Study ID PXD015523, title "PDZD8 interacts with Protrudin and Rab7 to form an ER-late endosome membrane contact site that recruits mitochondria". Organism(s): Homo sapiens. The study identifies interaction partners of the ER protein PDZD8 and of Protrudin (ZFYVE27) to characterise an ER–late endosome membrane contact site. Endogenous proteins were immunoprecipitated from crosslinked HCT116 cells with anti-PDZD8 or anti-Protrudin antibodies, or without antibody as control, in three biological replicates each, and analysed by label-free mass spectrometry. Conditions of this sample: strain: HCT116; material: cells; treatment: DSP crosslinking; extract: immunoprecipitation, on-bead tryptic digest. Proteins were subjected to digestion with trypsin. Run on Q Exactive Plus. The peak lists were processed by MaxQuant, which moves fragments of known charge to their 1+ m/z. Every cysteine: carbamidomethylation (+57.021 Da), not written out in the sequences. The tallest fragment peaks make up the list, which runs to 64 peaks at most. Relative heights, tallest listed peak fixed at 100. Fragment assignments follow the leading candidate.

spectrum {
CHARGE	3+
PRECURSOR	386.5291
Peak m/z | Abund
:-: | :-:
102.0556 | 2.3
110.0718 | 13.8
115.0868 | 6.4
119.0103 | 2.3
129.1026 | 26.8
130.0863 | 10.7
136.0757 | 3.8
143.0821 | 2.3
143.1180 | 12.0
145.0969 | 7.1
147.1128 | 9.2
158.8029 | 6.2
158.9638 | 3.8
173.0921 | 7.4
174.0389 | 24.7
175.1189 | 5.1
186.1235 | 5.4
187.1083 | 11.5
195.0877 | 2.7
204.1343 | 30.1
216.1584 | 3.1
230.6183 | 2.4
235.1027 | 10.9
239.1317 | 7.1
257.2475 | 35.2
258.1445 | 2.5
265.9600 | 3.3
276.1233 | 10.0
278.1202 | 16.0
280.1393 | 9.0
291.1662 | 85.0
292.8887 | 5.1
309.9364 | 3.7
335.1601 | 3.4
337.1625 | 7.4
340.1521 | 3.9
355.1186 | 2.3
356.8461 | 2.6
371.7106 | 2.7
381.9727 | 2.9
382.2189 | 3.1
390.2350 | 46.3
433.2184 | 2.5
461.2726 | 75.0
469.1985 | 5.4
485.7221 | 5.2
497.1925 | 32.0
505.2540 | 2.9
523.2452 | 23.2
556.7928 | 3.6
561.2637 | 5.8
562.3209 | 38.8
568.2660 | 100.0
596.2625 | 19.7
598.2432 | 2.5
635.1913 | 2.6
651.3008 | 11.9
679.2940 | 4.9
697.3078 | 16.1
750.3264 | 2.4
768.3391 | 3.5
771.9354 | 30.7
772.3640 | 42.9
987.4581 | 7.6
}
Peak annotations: 110.0718: imm H; 115.0868: a2; 129.1026: y1-H2O; 130.0863: y1-NH3; 143.0821: b2; 145.0969: int TA-CO; 147.1128: y1; 173.0921: int TA; 186.1235: y2-H2O; 187.1083: y2-NH3; 195.0877: int HG; 204.1343: y2; 258.1445: int AVS; 280.1393: b3; 291.1662: y3; 337.1625: b4; 340.1521: b7-H2O²⁺; 355.1186: int HGC; 390.2350: y4; 461.2726: y5; 469.1985: a5; 497.1925: b5; 562.3209: y6; 568.2660: a6; 596.2625: b6; 679.2940: b7-H2O; 697.3078: b7; 750.3264: b8-H2O; 768.3391: b8
Putative peptide: AAHGCVTAVSGK
Chance of being right: 0.99
Other contenders: none
Mods: only the fixed ones
Molecular formula: C47H80N16O16S
Calculated monoisotopic mass: 1156.5659 Da
Precursor mass error: -0.4 ppm
Explained intensity: 65%
Backbone bonds with an ion: 10 of 11
Organism: Homo sapiens
Observed mass: 1156.565 Da
Stretches of unproven order: none